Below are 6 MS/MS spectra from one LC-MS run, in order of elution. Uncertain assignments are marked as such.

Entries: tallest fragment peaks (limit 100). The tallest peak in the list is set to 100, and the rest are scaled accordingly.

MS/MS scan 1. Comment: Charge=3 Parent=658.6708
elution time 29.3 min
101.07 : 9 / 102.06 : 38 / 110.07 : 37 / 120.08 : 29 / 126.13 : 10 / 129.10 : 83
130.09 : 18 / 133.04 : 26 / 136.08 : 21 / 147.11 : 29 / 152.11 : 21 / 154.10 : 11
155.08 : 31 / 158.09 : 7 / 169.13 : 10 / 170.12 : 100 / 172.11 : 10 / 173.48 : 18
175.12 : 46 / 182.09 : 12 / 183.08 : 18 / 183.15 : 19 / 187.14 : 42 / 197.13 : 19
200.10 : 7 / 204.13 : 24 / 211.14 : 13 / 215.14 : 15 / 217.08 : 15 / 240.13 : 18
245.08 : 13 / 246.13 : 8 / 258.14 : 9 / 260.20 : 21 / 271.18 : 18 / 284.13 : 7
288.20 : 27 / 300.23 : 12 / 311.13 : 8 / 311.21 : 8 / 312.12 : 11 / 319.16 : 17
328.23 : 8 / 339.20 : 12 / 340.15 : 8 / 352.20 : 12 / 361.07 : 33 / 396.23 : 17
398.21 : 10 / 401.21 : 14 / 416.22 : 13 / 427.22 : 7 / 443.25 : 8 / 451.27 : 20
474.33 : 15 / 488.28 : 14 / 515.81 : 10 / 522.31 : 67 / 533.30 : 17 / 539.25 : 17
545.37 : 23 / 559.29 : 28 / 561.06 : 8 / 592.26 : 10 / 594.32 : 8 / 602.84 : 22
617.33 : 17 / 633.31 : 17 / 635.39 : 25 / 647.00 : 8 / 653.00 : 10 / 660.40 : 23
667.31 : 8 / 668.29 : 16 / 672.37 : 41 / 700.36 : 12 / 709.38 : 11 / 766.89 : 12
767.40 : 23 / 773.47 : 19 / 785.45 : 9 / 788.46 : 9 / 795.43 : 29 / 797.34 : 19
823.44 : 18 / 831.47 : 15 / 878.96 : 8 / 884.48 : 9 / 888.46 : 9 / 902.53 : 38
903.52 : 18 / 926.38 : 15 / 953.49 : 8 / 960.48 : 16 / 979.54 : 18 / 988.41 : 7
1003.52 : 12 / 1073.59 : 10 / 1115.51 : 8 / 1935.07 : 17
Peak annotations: 101.07 a1; 102.06 imm E; 129.10 y1-H2O; 130.09 y1-NH3; 147.11 y1; 172.11 a2; 182.09 b2-H2O; 183.08 b2-NH3; 200.10 b2; 260.20 y2; 311.13 b3-H2O; 312.12 b3-NH3; 401.21 int DAK[hydroxyisobutyryl]; 443.25 y7-NH3++; 474.33 y3; 515.81 y8++; 539.25 b5-H2O; 545.37 y4; 592.26 b10-H2O++; 653.00 parent-NH3+++; 660.40 y5; 668.29 b6-H2O; 700.36 y11-H2O++; 709.38 y11++; 766.89 y12++; 773.47 y6; 797.34 b7-H2O; 823.44 y13++; 878.96 y14-H2O++; 902.53 y7; 926.38 b8-H2O
Match: QAELDEEEKEIDAK[hydroxyisobutyryl]LK
Confidence in the match: high
Monoisotopic mass: 1972.9841 Da | Source protein: Protein bassoon (Bsn, O88737)

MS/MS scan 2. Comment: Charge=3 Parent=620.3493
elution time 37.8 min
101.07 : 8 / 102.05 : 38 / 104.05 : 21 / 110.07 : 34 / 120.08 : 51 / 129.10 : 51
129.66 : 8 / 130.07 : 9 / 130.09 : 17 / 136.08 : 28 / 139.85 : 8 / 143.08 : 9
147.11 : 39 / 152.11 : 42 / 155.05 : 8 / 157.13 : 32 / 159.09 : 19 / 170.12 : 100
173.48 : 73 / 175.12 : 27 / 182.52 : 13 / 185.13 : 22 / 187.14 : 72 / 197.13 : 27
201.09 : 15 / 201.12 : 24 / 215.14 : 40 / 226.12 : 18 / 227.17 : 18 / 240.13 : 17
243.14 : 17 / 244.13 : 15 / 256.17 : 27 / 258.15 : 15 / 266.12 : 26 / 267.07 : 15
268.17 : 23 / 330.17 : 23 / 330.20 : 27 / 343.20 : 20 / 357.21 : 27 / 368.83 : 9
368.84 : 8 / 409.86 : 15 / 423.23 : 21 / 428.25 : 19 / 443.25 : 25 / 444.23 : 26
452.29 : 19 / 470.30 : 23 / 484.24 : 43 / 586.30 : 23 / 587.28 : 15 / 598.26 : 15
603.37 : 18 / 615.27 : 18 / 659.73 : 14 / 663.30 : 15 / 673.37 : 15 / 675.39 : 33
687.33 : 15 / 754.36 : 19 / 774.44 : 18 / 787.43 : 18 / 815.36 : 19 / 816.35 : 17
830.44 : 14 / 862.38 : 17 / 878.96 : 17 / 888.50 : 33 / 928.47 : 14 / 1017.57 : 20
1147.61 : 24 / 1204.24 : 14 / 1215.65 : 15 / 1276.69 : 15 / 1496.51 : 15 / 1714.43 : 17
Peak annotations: 101.07 imm Q; 102.05 imm E; 129.10 y1-H2O; 130.09 y1-NH3; 147.11 y1; 159.09 imm W; 187.14 a2; 197.13 b2-H2O; 215.14 b2; 226.12 int TAA-H2O; 244.13 int TAA; 256.17 int AAL; 268.17 b3-H2O; 330.17 int LES; 357.21 b4; 428.25 int NVK[hydroxyisobutyryl]; 443.25 int LLES; 444.23 y3-NH3; 452.29 b5-H2O; 470.30 b5; 675.39 y4; 774.44 y5; 787.43 y13++; 888.50 y6; 1147.61 y9
Match: LTAALLESTANVK[hydroxyisobutyryl]QWK
Confidence in the match: high
Monoisotopic mass: 1858.0200 Da | Source protein: Homer protein homolog 1 (Homer1, Q9Z2Y3)

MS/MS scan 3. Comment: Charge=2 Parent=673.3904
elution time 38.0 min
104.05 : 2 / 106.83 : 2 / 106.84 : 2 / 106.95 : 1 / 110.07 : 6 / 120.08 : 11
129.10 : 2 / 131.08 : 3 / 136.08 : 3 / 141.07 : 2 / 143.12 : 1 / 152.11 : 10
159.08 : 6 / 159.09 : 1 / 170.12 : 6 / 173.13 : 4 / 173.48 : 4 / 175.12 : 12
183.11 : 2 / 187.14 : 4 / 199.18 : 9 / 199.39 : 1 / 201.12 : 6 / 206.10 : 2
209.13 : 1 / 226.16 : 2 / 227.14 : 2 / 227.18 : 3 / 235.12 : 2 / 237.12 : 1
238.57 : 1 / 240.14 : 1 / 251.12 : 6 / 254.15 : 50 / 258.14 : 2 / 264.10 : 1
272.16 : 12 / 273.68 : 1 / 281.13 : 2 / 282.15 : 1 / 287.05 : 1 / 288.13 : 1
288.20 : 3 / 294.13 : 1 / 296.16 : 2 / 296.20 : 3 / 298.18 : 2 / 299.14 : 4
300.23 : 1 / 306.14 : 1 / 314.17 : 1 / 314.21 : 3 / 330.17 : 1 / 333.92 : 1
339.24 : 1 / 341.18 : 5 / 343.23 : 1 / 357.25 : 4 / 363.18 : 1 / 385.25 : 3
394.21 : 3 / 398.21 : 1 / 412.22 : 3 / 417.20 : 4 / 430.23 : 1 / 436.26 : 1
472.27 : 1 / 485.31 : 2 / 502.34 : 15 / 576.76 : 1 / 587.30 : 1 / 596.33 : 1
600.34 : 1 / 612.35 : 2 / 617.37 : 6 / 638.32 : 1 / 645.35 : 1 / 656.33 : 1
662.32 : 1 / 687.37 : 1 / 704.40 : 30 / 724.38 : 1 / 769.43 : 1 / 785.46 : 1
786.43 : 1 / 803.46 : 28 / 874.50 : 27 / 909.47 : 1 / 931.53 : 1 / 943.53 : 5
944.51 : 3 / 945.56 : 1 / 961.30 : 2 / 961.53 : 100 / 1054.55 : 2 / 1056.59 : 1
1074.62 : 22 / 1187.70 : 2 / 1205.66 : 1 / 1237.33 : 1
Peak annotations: 131.08 a2; 141.07 b2-H2O; 159.08 b2; 173.13 int SL-CO; 175.12 y1; 183.11 int SL-H2O; 199.18 int LI-CO; 201.12 int SL; 227.18 int LI; 240.14 int SAV-H2O; 254.15 b3-H2O; 258.14 int SAV; 272.16 b3; 288.20 y2; 296.20 int SLI-H2O; 314.21 int SLI; 330.17 int DK[hydroxyisobutyryl]; 357.25 a4; 385.25 b4; 417.20 int SDK[hydroxyisobutyryl]; 472.27 b5; 485.31 y3-NH3; 502.34 y3; 600.34 y4-NH3; 617.37 y4; 687.37 y5-NH3; 704.40 y5; 785.46 y6-H2O; 786.43 y6-NH3; 803.46 y6; 874.50 y7; 943.53 y8-H2O; 944.51 y8-NH3; 961.53 y8; 1074.62 y9; 1187.70 y10
Match: ASLISAVSDK[hydroxyisobutyryl]LR
Confidence in the match: high
Monoisotopic mass: 1344.7613 Da | Source protein: Tumor susceptibility gene 101 protein (Tsg101, Q61187)

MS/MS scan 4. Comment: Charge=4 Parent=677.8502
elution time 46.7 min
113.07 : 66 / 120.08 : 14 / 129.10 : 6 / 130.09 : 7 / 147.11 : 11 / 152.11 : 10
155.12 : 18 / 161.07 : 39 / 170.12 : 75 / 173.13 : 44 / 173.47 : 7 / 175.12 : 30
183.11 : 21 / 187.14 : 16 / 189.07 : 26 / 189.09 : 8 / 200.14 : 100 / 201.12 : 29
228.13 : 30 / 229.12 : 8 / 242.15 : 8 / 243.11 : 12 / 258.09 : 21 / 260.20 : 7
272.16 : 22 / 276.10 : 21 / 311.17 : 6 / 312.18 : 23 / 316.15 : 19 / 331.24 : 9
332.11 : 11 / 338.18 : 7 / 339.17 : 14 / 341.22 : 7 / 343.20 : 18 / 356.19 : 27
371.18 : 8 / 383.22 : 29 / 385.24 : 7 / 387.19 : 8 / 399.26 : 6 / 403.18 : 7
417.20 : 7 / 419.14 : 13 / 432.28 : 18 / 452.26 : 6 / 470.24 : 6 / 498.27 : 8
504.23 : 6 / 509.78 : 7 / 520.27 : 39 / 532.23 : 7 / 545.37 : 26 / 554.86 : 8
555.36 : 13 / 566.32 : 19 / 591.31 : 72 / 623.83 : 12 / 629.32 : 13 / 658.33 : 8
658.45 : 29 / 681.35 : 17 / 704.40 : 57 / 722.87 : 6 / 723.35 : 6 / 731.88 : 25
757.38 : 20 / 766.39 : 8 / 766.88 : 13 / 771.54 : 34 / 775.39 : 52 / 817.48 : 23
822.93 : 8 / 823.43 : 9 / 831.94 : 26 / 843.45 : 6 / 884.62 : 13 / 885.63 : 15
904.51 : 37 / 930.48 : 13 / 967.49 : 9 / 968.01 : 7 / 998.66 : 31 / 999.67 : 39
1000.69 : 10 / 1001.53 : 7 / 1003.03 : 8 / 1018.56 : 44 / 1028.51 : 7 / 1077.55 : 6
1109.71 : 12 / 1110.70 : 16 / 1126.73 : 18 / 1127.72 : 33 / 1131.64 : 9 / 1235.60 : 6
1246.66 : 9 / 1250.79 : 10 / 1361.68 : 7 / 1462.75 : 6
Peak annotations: 161.07 a2; 173.13 int SI-CO; 175.12 y1; 183.11 int SI-H2O; 189.07 b2; 189.09 int ST; 200.14 int LN-CO; 201.12 int SI; 228.13 int LN; 229.12 int DL; 242.15 int LAG; 258.09 b3-H2O; 272.16 int GK[hydroxyisobutyryl]; 276.10 b3; 312.18 y2; 316.15 int ISD; 332.11 int TDD; 343.20 int AGK[hydroxyisobutyryl]; 371.18 b4-H2O; 383.22 y3; 385.24 int GK[hydroxyisobutyryl]L; 387.19 int SDLA; 403.18 int SISD; 417.20 int LSTD; 419.14 int STDD; 509.78 y9++; 520.27 y4; 566.32 y10++; 591.31 y5; 623.83 y11++; 681.35 y12++; 704.40 y6; 722.87 y13-H2O++; 723.35 b14-NH3++; 731.88 y13++; 766.39 y14-H2O++; 766.88 y14-NH3++; 775.39 y14++; 817.48 y7; 822.93 y15-H2O++; 823.43 y15-NH3++; 831.94 y15++; 904.51 y8; 930.48 y16-NH3++; 1001.53 y9-NH3; 1003.03 y18++; 1018.56 y9; 1028.51 b10-H2O; 1131.64 y10; 1361.68 y12; 1462.75 y13
Match: GMSISDLAGK[hydroxyisobutyryl]LSTDDLNSLIAHAHR
Confidence in the match: high
Monoisotopic mass: 2707.3599 Da | Source protein: MICOS complex subunit Mic60 (Immt, Q8CAQ8)

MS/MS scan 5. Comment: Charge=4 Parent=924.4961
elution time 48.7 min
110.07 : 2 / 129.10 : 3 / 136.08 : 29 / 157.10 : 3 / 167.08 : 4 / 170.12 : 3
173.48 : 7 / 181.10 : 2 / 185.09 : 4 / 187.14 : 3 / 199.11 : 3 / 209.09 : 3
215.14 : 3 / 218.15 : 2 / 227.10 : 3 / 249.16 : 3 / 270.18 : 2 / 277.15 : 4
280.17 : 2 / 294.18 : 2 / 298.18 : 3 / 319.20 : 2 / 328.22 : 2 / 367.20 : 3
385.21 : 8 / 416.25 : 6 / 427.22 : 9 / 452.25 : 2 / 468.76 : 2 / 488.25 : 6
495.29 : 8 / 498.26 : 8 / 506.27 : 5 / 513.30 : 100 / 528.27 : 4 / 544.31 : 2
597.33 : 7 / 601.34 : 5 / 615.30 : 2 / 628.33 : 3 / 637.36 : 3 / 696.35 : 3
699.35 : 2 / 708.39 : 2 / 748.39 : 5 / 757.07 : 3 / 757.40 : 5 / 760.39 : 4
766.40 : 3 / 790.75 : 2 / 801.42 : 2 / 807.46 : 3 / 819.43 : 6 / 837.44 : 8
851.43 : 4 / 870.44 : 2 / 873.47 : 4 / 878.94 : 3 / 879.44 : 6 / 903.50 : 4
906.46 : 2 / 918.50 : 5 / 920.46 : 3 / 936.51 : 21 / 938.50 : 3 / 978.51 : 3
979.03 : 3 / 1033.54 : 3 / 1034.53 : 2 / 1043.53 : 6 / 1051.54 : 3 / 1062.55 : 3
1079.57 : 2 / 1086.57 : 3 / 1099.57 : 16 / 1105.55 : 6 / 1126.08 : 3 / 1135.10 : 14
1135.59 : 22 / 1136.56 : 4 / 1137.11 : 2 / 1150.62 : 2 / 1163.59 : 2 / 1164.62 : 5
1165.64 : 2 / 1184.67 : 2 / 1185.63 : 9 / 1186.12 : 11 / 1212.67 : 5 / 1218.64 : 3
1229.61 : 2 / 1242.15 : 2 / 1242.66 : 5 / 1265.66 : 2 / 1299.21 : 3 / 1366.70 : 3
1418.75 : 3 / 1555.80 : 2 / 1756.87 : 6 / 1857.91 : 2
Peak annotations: 110.07 imm H; 129.10 y1-H2O; 136.08 imm Y; 157.10 int PS-CO; 167.08 int PS-H2O; 185.09 int PS; 187.14 int IT-CO; 199.11 a2; 209.09 b2-H2O; 215.14 int IT; 218.15 y2; 227.10 b2; 249.16 int YL-CO; 277.15 int YL; 280.17 int LPS-H2O; 298.18 int LPS; 319.20 y3; 328.22 int LIT; 367.20 int PPTA; 416.25 y4; 427.22 int PSLE; 452.25 y8++; 488.25 int FKDP; 495.29 y5-H2O; 498.26 int PSLEA; 506.27 b5-H2O; 513.30 y5; 528.27 int PSEK[hydroxyisobutyryl]; 597.33 int PSLEAV; 615.30 int PSEK[hydroxyisobutyryl]S; 628.33 y6; 637.36 b6; 748.39 b7-H2O; 757.07 y20+++; 757.40 y20+++ isotope; 766.40 b7; 790.75 y21+++; 819.43 b8-H2O; 837.44 b8; 903.50 y8; 918.50 b9-H2O; 936.51 b9; 1034.53 y18-NH3++; 1086.57 y19++; 1099.57 b10; 1105.55 y10; 1126.08 y20-H2O++; 1135.10 y20++; 1185.63 y21++; 1212.67 b11; 1218.64 y11; 1242.15 y22++; 1242.66 y22++ isotope; 1418.75 y13; 1555.80 y14
Match: EPLPSLEAVYLITPSEK[hydroxyisobutyryl]SVHSLISDFKDPPTAK
Confidence in the match: moderate

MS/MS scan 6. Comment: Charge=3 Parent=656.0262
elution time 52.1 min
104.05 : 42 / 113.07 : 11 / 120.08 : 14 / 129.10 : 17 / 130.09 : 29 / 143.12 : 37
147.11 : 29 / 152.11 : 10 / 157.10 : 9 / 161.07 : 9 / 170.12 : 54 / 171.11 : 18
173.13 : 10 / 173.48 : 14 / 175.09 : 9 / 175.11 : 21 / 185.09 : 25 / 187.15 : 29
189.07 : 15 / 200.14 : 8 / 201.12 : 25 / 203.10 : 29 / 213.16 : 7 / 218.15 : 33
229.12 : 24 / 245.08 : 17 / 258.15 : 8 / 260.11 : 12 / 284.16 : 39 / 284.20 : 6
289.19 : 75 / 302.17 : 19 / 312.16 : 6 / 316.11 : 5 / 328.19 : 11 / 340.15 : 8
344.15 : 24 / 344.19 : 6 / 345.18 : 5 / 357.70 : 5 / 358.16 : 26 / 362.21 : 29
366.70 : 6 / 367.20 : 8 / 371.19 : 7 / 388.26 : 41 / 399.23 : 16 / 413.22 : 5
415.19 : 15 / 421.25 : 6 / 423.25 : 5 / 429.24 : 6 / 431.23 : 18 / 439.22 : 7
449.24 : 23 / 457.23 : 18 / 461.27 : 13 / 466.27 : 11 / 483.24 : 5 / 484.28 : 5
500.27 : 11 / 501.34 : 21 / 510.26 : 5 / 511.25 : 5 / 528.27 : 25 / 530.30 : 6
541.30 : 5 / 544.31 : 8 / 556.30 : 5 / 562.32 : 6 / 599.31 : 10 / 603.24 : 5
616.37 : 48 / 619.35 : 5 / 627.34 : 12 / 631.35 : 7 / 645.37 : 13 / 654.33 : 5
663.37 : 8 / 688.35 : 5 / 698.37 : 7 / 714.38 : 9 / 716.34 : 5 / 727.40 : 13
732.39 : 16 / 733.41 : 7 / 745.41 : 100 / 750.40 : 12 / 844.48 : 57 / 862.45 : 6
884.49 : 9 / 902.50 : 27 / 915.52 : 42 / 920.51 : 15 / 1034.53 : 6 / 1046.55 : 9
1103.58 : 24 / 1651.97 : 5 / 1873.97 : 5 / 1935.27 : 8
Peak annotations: 104.05 imm M; 120.08 imm F; 129.10 y1-H2O; 130.09 y1-NH3; 143.12 int LG-CO; 147.11 y1; 161.07 int GM-CO; 171.11 int LG; 175.11 a2; 185.09 b2-H2O; 189.07 int GM; 200.14 y2-H2O; 201.12 y2-NH3; 203.10 b2; 213.16 int LV; 218.15 y2; 229.12 int VE; 245.08 int ED; 258.15 int SLG; 260.11 int GMA; 284.16 b3-H2O; 284.20 int LVA; 289.19 y3; 302.17 b3; 328.19 int DLV; 340.15 int EDL-H2O; 344.15 int VED; 358.16 int EDL; 362.21 int FK[hydroxyisobutyryl]; 366.70 b6-H2O++; 388.26 y4; 399.23 int DLVA; 415.19 int AVED; 421.25 a4; 423.25 b7-H2O++; 431.23 b4-H2O; 449.24 b4; 457.23 int VEDL; 501.34 y5; 562.32 int TVFK[hydroxyisobutyryl]; 616.37 y6; 645.37 b5-H2O; 663.37 b5; 727.40 y7-H2O; 732.39 b6-H2O; 745.41 y7; 750.40 b6; 844.48 y8; 902.50 b8-H2O; 915.52 y9; 920.51 b8; 1034.53 b9-NH3; 1046.55 y10; 1103.58 y11
Match: TTVFK[hydroxyisobutyryl]SLGMAVEDLVAAK
Confidence in the match: high
Monoisotopic mass: 1965.0493 Da | Source protein: Ketimine reductase mu-crystallin (Crym, O54983)

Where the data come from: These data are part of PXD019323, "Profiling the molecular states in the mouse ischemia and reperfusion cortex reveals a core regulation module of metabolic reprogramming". Sample species: Mus musculus. Enzyme: trypsin. Tandem mass spectra were obtained on Q Exactive Plus by means of HCD fragmentation.